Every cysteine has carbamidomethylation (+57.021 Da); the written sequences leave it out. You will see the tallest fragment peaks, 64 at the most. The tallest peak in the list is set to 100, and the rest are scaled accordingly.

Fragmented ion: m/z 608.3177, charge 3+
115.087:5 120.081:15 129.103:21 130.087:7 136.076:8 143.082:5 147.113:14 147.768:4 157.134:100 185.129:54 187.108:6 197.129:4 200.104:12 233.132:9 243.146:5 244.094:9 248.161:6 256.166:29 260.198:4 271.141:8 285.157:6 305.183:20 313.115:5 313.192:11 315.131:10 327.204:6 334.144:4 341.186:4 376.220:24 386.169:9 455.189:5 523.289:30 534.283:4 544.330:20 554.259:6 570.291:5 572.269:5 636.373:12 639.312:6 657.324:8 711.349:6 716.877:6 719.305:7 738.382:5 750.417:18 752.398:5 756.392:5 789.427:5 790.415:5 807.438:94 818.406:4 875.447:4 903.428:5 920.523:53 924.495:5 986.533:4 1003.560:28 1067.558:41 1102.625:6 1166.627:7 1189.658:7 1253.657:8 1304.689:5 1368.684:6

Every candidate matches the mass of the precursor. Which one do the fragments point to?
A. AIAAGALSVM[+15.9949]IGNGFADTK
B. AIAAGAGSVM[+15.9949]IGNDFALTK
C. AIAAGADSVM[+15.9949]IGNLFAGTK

AIAAGADSVM[+15.9949]IGNLFAGTK, choice C. The matched b and y ions number 6 for A, 6 for B and 21 for C.

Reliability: 99%
Peak identities:
ion	m/z
int(AA-CO)	115.087
immonium F	120.081
y1-H2O	129.103
y1-NH3	130.087
int(AA)	143.082
y1	147.113
a2	157.134
b2	185.129
int(SV)	187.108
int(AAG)	200.104
int(GAD)	244.094
y2	248.161
b3	256.166
int(AAGA)	271.141
int(IGN)	285.157
y3	305.183
int(IAAG)	313.192
int(AGAD)	315.131
b4	327.204
int(SVM[+15.9949])	334.144
y4	376.220
y5	523.289
y10 2+	534.283
b7	570.291
y6	636.373
b8-H2O	639.312
b8	657.324
b9-H2O	738.382
y7	750.417
b9	756.392
y8-H2O	789.427
y8-NH3	790.415
y8	807.438
b10	903.428
y9	920.523
y10-CH4SO	1003.560
y10	1067.558
y11-CH4SO	1102.625
y11	1166.627
y12-CH4SO	1189.658
y12	1253.657
y13-CH4SO	1304.689
y13	1368.684